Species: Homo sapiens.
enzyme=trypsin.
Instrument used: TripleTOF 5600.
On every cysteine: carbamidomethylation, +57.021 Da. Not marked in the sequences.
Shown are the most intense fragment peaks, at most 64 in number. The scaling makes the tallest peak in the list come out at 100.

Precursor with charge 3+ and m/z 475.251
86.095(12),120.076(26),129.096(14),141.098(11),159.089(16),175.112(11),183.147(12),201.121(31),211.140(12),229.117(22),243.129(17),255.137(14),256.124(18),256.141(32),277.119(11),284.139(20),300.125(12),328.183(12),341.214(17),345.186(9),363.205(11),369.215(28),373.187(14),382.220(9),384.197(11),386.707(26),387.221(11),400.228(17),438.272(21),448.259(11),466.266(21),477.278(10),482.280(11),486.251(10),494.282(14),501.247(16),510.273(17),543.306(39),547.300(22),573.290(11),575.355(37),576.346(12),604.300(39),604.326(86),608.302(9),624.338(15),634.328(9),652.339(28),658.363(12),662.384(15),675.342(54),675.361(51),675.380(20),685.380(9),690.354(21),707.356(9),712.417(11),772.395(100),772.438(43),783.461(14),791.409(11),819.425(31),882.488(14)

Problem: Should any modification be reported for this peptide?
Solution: No reportable modification.

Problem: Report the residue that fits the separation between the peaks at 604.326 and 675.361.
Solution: The observed gap, 71.035, agrees with the residue mass of alanine (A), 71.037.

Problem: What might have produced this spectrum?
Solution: TGPLPWPAGFQPR
Probability: 99%

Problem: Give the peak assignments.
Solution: 86.095 [immonium L/I]; 159.089 [immonium W]; 369.215 [b4]; 373.187 [FQP internal]; 382.220 [y3-H2O]; 386.707 [y7(2+)]; 400.228 [y3]; 438.272 [a5]; 448.259 [b5-H2O]; 466.266 [b5]; 501.247 [PAGFQ internal]; 547.300 [y4]; 604.326 [y5]; 634.328 [b6-H2O]; 652.339 [b6]; 675.361 [y6]; 772.395 [y7]

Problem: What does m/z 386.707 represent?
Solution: The signal at m/z 386.707 corresponds to y7(2+), namely the last 7 residues (PAGFQPR), charge 2+.